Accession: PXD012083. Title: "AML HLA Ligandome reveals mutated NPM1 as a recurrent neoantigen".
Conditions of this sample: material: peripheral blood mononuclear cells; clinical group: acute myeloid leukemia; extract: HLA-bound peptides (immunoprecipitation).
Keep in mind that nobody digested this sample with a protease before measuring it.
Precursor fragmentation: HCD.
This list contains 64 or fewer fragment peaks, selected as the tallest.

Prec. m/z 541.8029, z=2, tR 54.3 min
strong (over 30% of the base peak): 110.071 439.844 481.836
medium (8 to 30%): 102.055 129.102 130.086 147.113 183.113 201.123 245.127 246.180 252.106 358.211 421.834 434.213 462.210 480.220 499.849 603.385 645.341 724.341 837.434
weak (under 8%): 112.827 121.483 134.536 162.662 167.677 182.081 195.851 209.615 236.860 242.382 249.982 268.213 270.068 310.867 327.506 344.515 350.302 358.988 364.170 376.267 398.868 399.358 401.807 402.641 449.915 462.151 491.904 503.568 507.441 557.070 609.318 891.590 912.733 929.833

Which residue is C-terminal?
K, lysine.

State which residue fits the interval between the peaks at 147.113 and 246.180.
Between the peaks lies a gap of 99.067, matching valine (V), for which the residue mass is 99.068.

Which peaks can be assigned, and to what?
ion	m/z
y1 +K	147.11
y2 +V	246.18
y5 +PFI	603.39
b4	480.22
b6 +PF	724.34
b7 +I	837.43
y1-18	129.10
y1-17	130.09
b4-18	462.21
a1	102.06
a2	201.12
int(PFI)	358.21
imm H	110.07

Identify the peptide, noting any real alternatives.
EVNHPFIVK [high]

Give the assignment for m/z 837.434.
For m/z 837.434, the assignment is b7: the first 7 residues (EVNHPFI), charge 1+.